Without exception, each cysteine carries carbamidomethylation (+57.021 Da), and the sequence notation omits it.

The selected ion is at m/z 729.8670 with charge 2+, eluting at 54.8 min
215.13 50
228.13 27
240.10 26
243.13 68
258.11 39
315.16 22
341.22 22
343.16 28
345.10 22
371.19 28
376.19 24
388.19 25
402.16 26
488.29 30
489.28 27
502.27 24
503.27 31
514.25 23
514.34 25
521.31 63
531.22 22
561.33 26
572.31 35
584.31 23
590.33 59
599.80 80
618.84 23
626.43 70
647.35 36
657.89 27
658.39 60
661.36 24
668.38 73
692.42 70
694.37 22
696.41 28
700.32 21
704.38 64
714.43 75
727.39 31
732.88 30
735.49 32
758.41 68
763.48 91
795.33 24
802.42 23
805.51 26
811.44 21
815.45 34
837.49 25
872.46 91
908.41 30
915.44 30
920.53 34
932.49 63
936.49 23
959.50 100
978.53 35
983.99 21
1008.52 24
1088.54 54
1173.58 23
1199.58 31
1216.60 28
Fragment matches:
| m/z | ion |
|---|---|
| 521.31 | y4 |
| 668.38 | y5 +F |
| 815.45 | y6 +F |
| 872.46 | y7 +G |
| 959.50 | y8 +S |
| 1088.54 | y9 +E |
| 1216.60 | y10 +Q |
| 243.13 | b2 +LE |
| 371.19 | b3 +Q |
| 1199.58 | y10-NH3 |
| 599.80 | y10-H2O(2+) |
| 402.16 | internal QESG |
Likeliest peptide: LEQESGFFFNIK, 0.99
Modified residues: none | Formula: C69H99N15O20 | Calculated mass: 1457.7191 Da | Matched intensity: 27% | Backbone bonds with an ion: 7 of 11 | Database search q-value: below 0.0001 | Precursor neutral mass: 1457.719 Da

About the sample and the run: Source species: Arabidopsis thaliana. Experimental condition: extract: IgG bead affinity purification, in-gel tryptic digest. Protein cleavage by trypsin. Recorded on maXis.